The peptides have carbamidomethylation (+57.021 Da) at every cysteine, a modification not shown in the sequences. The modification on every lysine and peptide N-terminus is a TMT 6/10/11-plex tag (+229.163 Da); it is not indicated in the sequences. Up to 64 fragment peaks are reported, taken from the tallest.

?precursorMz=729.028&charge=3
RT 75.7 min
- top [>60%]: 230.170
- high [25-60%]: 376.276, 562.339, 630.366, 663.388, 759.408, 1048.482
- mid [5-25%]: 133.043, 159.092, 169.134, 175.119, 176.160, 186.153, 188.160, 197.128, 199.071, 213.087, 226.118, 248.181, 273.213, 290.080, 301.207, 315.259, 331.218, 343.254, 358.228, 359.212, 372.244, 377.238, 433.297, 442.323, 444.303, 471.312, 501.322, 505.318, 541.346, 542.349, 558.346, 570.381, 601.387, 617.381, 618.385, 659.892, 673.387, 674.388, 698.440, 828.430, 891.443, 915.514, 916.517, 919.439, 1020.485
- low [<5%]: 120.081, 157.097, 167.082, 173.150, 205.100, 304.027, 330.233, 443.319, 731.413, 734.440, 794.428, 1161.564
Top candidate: TLGEECELETMTGEK - confident
Chemical formula: C85[13C]8H155N19[15N]2O34S2
Theoretical neutral mass: 2184.0696 Da
Bonds covered: 13 of 14
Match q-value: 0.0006
Measured neutral mass: 2184.062 Da
Cleavage: one end was not made by the enzyme
Order taken from the database: E9-T10
Matched peaks:
376.276,y1
505.318,y2
562.339,y3
663.388,y4
794.428,y5
331.218,b1
444.303,b2
501.322,b3
630.366,b4
759.408,b5
919.439,b6
1048.482,b7
1161.564,b8
731.413,a5
891.443,a6
1020.485,a7
133.043,immonium C(cam)
230.170,intact tag

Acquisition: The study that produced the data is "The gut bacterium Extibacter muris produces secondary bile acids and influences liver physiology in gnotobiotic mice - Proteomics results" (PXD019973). Material from Mus musculus was analysed. Recorded for this sample: material: liver. The enzyme used for digestion was trypsin. Spectra were acquired on Q Exactive HF.